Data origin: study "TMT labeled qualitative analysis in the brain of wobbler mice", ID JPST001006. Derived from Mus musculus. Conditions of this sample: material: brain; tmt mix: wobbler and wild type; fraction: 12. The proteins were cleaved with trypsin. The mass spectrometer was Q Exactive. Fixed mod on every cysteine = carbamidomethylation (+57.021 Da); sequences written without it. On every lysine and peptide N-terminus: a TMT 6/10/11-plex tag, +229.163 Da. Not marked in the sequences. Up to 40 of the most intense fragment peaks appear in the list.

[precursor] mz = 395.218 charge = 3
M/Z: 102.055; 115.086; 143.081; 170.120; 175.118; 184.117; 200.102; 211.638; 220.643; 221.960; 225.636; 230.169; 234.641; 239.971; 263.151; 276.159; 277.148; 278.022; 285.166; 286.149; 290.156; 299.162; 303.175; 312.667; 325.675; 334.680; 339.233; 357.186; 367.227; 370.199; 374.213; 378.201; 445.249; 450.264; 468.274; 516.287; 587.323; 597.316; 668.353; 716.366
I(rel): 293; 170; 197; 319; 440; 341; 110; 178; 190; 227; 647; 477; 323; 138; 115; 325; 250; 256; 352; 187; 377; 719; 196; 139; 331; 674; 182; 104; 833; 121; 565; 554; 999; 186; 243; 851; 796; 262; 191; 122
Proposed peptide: HTEAAAAQR - 99%
Mods: only the fixed ones
Bonds covered: 8 of 8
Species: Mus musculus
Peak annotations: y1 (175.118); y2 (303.175); y3 (374.213); y4 (445.249); y5 (516.287); y6 (587.323); y7 (716.366); b1 (367.227); b1 2+ (184.117); b2 (468.274); b2 2+ (234.641); b3 (597.316); b3 2+ (299.162); b4 (668.353); b4 2+ (334.680); b5 2+ (370.199); y2-H2O (285.166); y2-NH3 (286.149); y3-NH3 (357.186); b2-H2O (450.264); b2-H2O 2+ (225.636); b3-H2O 2+ (290.156); b4-H2O 2+ (325.675); a1 (339.233); AA-CO internal (115.086); AA internal (143.081); AQ internal (200.102); Imm-E (102.055); whole tag (230.169)